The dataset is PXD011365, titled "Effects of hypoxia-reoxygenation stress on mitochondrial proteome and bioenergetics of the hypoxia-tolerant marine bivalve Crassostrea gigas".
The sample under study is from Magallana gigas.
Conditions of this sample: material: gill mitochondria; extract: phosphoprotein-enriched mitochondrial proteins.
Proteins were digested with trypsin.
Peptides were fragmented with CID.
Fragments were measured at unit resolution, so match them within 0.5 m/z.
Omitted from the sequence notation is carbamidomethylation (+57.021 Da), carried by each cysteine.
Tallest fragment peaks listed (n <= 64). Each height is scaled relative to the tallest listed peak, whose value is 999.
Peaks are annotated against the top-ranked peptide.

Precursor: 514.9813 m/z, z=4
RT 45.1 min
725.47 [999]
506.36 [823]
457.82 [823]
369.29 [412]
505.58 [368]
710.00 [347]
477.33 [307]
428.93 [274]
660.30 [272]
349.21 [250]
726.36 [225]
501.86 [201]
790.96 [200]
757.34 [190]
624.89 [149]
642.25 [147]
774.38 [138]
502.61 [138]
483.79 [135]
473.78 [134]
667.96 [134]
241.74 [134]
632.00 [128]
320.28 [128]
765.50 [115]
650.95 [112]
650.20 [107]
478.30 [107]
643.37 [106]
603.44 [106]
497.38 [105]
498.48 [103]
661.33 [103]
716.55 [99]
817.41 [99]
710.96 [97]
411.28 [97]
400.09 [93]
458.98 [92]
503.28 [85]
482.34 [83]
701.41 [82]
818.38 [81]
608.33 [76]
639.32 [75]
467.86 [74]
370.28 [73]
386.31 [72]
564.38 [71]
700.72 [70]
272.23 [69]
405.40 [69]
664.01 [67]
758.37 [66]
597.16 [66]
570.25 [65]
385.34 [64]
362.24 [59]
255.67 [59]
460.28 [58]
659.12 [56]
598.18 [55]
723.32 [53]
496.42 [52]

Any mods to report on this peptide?
No, there is none to report.

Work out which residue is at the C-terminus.
Lysine (K)

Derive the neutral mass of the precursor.
By the relation M = (m/z − 1.00728) × 4, M is 2055.896 Da.

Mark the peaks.
349.21 → y3 +TTK
477.33 → y4 +Q
608.33 → y5 +M
723.32 → y6 +D
362.24 → y6²⁺
624.89 → y11²⁺
710.00 → y13²⁺ +GI
473.78 → y13³⁺
774.38 → y14²⁺ +E
411.28 → b3 +CHI
255.67 → b4²⁺ +V
639.32 → b5 +E
320.28 → b5²⁺
405.40 → b7²⁺ +GI
603.44 → b11²⁺
667.96 → b12²⁺ +E
725.47 → b13²⁺ +D
790.96 → b14²⁺ +M
460.28 → y4-NH3
478.30 → y4 M+1

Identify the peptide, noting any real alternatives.
CHIVEGIDHGSEDMQTTK 0.99

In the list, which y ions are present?
y3, y4, y5, y6, y11, y13 and y14.

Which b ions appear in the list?
b3, b4, b5, b7, b11, b12, b13 and b14.

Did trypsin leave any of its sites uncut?
No missed cleavages.

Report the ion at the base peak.
Peak at m/z 725.47, assigned b13²⁺: the first 13 residues (CHIVEGIDHGSED), charge 2+.